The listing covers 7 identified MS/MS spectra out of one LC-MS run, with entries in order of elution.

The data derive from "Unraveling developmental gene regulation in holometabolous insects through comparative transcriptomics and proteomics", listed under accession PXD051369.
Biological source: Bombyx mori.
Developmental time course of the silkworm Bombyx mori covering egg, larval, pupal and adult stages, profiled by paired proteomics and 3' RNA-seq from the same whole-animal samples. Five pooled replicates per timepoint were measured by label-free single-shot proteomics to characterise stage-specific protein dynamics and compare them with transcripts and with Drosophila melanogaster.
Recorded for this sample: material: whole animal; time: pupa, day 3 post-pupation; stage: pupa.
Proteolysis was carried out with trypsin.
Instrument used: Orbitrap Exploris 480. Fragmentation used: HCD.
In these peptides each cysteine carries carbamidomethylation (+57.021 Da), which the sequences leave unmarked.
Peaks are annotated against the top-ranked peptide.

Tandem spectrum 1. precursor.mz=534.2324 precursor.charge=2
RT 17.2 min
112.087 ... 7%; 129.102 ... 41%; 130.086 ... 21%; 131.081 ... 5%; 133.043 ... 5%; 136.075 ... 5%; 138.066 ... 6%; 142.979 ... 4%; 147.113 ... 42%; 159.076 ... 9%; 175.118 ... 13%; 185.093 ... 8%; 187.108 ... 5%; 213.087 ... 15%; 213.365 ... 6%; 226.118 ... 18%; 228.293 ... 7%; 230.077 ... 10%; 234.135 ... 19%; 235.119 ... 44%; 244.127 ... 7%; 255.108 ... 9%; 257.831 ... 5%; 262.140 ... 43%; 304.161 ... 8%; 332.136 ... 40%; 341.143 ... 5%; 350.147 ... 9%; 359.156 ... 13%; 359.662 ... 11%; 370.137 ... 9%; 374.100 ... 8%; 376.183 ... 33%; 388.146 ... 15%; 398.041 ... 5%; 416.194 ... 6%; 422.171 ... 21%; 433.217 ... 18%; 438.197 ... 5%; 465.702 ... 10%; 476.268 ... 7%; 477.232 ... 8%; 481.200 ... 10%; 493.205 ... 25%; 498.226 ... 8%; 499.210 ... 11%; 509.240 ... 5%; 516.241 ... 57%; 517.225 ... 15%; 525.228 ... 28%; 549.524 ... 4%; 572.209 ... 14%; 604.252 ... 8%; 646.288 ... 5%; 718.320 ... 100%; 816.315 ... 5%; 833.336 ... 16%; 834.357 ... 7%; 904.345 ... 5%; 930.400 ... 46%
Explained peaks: 129.102 y1-H2O+, 130.086 y1-NH3+, 133.043 immonium C(cam), 147.113 y1+, 185.093 internal PD-CO, 213.087 internal PD, 226.118 internal PQ, 235.119 b2+, 244.127 y2-H2O+, 262.140 y2+, 332.136 b3-H2O+, 341.143 internal DPQ, 350.147 b3+, 359.662 y6++, 422.171 y3+, 438.197 internal PDPQ, 465.702 y8++, 493.205 y4+, 525.228 prec-H2O++, 646.288 b6+, 718.320 y6+, 816.315 y7-NH3+, 833.336 y7+, 930.400 y8+
Sequence: HPDPQACDK (high)

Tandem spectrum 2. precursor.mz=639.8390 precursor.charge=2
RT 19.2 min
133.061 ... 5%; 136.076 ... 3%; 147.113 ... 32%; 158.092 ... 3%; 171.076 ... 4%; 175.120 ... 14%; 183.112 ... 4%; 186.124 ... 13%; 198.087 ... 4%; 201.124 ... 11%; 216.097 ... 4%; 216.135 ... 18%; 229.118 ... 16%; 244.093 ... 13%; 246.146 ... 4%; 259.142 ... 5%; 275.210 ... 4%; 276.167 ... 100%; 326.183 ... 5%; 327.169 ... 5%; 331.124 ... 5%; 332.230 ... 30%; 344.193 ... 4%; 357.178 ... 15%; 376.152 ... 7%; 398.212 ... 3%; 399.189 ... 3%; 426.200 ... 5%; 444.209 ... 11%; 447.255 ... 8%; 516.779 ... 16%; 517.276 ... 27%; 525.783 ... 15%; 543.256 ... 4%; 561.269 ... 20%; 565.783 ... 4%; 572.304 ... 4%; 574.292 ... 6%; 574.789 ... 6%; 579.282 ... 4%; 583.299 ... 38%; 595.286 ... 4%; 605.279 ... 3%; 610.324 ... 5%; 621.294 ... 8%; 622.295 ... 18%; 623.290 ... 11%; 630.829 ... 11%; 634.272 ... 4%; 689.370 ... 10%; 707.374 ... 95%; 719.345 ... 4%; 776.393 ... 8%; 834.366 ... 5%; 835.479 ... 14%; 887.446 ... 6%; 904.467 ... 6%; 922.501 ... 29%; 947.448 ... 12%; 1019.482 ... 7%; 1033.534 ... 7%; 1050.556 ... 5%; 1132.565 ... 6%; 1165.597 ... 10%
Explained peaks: 136.076 immonium Y, 147.113 y1+, 186.124 internal GK, 198.087 internal QS-H2O, 201.124 a2+, 216.097 internal QS, 216.135 internal SK, 229.118 b2+, 244.093 internal DQ, 275.210 y2+, 326.183 internal QSK-H2O, 331.124 internal DQS, 332.230 y3+, 344.193 internal QSK, 357.178 b3+, 376.152 internal PYD, 426.200 b4-H2O+, 444.209 b4+, 447.255 y4+, 516.779 y9-H2O++, 517.276 y9-NH3++, 525.783 y9++, 561.269 internal PYDGK, 572.304 b5+, 574.292 y10-H2O++, 574.789 y10-NH3++, 583.299 y10++, 610.324 y5+, 630.829 prec-H2O++, 689.370 y6-H2O+, 707.374 y6+, 835.479 y7+, 922.501 y8+, 947.448 b8+, 1033.534 y9-NH3+, 1050.556 y9+, 1132.565 b10+, 1165.597 y10+
Sequence: IDQSKPYDGKK (high)

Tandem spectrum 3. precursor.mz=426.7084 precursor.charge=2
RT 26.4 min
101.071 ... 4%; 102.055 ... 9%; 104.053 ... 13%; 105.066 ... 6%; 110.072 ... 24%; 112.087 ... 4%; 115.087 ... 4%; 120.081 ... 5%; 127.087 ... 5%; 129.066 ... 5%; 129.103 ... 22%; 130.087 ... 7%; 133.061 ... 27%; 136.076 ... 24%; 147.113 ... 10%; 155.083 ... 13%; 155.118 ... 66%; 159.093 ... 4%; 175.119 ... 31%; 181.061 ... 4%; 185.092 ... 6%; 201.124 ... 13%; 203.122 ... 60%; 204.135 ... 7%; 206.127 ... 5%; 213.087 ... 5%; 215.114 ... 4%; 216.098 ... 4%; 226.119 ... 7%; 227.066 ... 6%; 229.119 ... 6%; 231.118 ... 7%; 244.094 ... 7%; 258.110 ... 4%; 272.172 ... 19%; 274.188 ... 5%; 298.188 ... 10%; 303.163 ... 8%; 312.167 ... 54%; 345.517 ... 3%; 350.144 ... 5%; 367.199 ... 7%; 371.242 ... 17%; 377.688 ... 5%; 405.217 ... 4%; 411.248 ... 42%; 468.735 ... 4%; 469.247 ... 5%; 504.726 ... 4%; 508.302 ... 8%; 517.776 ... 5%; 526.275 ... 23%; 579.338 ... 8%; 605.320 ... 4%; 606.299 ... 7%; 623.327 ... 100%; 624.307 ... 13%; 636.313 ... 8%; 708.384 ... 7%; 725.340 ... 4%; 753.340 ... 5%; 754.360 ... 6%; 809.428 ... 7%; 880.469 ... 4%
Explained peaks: 102.055 immonium E, 129.103 y1-H2O+, 130.087 y1-NH3+, 136.076 immonium Y, 147.113 y1+, 201.124 a2+, 204.135 y2+, 229.119 b2+, 367.199 y3+, 624.307 y6+, 753.340 y7+
Sequence: VEAADYGK (fairly high)
Likely interfering peptide: DQPGATEAHPVR [z=3] - 175.119 y1+, 244.094 b2+, 274.188 y2+, 371.242 y3+, 508.302 y4+, 579.338 y5+, 708.384 y6+, 809.428 y7+, 880.469 y8+

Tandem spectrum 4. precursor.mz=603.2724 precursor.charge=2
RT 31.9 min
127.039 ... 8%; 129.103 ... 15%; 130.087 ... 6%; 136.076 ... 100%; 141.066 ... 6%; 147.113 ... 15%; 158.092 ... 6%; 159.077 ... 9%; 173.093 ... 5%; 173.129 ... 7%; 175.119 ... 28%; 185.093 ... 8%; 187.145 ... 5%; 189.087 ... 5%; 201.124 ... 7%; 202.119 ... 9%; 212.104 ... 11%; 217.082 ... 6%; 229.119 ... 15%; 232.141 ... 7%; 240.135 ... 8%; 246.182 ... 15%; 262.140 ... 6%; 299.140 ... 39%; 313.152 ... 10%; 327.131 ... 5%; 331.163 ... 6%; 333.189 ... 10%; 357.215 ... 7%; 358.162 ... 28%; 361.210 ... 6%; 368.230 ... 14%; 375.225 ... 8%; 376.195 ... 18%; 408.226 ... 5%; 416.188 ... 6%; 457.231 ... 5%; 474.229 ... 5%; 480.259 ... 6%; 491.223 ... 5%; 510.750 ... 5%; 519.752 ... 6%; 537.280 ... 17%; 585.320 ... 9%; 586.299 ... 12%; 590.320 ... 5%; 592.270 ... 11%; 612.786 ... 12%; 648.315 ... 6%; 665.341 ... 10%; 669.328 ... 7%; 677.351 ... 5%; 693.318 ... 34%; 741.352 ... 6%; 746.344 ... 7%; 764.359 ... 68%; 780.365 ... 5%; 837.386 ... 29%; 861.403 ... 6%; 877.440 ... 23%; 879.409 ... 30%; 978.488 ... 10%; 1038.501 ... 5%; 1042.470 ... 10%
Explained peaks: 129.103 y1-H2O+, 130.087 y1-NH3+, 136.076 immonium Y, 147.113 y1+, 262.140 y2+, 299.140 a2+, 327.131 b2+, 361.210 y3+, 590.320 y6+, 677.351 y7+, 861.403 y9-H2O+, 879.409 y9+, 1042.470 y10+
Sequence: YYDSSGTAVDK (high)

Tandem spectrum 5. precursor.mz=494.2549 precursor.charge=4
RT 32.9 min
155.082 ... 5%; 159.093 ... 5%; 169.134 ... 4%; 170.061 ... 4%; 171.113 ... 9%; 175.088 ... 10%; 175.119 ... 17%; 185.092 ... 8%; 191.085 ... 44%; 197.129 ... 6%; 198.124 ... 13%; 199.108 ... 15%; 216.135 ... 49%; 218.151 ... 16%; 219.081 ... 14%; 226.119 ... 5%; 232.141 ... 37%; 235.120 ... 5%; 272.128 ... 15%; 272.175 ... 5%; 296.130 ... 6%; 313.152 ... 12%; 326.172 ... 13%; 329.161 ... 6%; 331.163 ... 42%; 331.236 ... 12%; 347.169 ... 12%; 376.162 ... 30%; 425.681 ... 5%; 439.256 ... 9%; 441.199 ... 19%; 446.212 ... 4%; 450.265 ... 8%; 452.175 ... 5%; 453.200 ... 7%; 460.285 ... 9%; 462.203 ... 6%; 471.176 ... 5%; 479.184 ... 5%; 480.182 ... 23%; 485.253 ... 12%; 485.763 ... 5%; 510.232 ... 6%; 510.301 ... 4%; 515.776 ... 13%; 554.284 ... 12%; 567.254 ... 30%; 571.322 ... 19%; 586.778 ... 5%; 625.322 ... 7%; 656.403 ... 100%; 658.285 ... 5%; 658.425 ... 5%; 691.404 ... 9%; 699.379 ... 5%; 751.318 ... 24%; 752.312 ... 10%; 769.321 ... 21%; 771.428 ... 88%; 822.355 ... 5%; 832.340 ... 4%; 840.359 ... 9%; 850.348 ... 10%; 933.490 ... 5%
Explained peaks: 175.119 y1+, 272.175 y2+, 329.161 b6-H2O++, 515.776 y9++, 571.322 y5+, 699.379 y6+, 933.490 y8+
Sequence: QTPPHNPATPPHQPTTPR (fairly high)
Likely interfering peptide: SKDPVEIAK [z=2] - 216.135 b2+, 218.151 y2+, 331.163 b3+, 331.236 y3+, 656.403 y6+, 771.428 y7+

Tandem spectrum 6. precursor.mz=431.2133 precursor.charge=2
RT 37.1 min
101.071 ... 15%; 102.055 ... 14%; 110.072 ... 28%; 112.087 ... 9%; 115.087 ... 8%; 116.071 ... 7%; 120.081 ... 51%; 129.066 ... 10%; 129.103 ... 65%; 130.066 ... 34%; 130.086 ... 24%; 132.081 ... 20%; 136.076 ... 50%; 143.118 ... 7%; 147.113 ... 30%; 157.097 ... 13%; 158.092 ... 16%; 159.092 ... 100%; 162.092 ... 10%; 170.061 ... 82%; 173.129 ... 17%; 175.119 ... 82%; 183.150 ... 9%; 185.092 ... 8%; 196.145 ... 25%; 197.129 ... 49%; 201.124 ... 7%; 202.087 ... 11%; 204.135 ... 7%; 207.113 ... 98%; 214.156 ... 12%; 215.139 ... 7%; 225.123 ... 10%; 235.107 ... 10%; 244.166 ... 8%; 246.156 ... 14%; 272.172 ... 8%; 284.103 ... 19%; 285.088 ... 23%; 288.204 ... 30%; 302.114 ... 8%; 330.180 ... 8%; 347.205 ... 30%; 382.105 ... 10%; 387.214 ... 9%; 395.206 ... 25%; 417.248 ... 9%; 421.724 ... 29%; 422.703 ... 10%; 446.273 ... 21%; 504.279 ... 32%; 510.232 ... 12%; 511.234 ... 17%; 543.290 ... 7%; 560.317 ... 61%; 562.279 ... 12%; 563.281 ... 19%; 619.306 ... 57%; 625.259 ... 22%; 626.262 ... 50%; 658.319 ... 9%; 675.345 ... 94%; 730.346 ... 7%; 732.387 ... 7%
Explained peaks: 112.087 immonium R-NH3, 158.092 y1-NH3+, 159.092 immonium W, 175.119 y1+, 246.156 y2+, 284.103 b2-H2O+, 302.114 b2+, 330.180 y3-NH3+, 347.205 y3+, 422.703 prec-NH3++, 446.273 y4+, 543.290 y5-NH3+, 560.317 y5+, 658.319 y6-NH3+, 675.345 y6+
Sequence: WDNVTAR (high)

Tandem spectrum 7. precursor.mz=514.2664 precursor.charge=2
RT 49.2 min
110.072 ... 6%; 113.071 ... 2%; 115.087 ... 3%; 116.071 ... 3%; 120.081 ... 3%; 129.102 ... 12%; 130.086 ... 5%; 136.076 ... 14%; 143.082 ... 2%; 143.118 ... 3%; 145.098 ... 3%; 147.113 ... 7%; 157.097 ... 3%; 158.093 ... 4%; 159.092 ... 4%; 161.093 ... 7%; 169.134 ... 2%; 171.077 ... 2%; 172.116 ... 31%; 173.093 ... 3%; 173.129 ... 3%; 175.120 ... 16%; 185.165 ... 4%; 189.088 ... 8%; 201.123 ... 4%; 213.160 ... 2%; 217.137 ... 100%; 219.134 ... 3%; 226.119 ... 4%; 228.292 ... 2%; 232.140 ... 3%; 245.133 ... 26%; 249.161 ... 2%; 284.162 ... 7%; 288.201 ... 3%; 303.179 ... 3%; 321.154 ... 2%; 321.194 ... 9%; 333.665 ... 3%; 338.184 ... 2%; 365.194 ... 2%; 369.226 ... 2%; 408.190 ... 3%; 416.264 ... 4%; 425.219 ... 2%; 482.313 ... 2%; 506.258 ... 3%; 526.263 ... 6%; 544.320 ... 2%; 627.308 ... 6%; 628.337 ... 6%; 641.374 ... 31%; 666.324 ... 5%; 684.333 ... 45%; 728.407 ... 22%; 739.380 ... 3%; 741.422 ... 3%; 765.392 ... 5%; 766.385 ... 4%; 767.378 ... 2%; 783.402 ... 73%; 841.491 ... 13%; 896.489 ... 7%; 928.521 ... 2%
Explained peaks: 129.102 internal VG-CO, 136.076 immonium Y, 157.097 internal VG, 158.093 y1-NH3+, 161.093 internal TS-CO, 171.077 internal TS-H2O, 175.120 y1+, 185.165 internal IV-CO, 189.088 internal TS, 213.160 internal IV, 217.137 a2+, 245.133 b2+, 321.154 y2-NH3+, 333.665 y6-H2O++, 338.184 y2+, 408.190 y3-NH3+, 425.219 y3+, 526.263 y4+, 627.308 y5+, 666.324 y6-H2O+, 684.333 y6+, 765.392 y7-H2O+, 783.402 y7+, 896.489 y8+
Sequence: MIVGTTSYR (high)